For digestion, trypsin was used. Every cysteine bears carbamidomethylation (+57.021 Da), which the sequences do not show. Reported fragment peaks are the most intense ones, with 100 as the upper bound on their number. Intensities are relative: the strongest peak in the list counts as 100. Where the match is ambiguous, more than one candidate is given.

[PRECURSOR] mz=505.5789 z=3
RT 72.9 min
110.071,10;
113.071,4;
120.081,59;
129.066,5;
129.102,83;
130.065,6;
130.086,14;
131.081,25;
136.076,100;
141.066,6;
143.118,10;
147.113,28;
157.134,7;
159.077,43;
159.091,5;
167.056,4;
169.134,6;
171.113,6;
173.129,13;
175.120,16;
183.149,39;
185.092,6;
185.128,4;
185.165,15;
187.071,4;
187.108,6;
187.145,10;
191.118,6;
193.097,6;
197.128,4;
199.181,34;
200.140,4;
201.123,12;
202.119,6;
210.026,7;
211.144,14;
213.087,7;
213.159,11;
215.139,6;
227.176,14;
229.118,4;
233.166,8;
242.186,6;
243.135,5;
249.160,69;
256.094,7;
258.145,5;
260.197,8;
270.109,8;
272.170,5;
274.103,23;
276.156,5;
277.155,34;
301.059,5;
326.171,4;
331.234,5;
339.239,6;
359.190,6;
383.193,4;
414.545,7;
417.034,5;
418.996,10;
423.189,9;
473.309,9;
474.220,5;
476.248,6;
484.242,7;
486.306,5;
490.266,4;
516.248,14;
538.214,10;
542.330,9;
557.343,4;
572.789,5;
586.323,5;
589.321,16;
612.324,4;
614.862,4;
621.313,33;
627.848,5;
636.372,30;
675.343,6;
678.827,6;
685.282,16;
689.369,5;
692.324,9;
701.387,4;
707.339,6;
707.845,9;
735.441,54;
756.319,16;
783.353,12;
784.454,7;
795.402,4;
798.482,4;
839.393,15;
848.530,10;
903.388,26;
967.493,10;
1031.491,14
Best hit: TGDPIKFAFDM[+15.9949]EK
Reliability: 0.99
Competing matches: none found
Mass error: +1.7 ppm
Matched intensity: 42%
Backbone bonds with an ion: 12 of 12
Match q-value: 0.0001
Observed mass: 1513.715 Da
Order not fixed by the main ion series: none
Ions assigned: y1 at 147.113; y2 at 276.156; y3 at 423.189; y4 at 538.214; y5 at 685.282; y6 at 756.319; y7 at 903.388; y8 at 1031.491; y8++ at 516.248; y9++ at 572.789; y10++ at 621.313; y10+++ at 414.545; y11++ at 678.827; y12++ at 707.339; b2 at 159.077; b3 at 274.103; b5 at 484.242; b6 at 612.324; y1-H2O at 129.102; y1-NH3 at 130.086; y2-H2O at 258.145; y3-CH4SO at 359.190; y4-CH4SO at 474.220; y6-CH4SO at 692.324; y7-CH4SO at 839.393; y8-CH4SO at 967.493; y12-CH4SO++ at 675.343; b2-H2O at 141.066; b3-H2O at 256.094; a2 at 131.081; int. GDP at 270.109; int. DPI at 326.171; int. PIK at 339.239; int. GDPI at 383.193; int. PIKF at 486.306; int. PIKFA at 557.343; immonium F at 120.081; y12++ M+1 at 707.845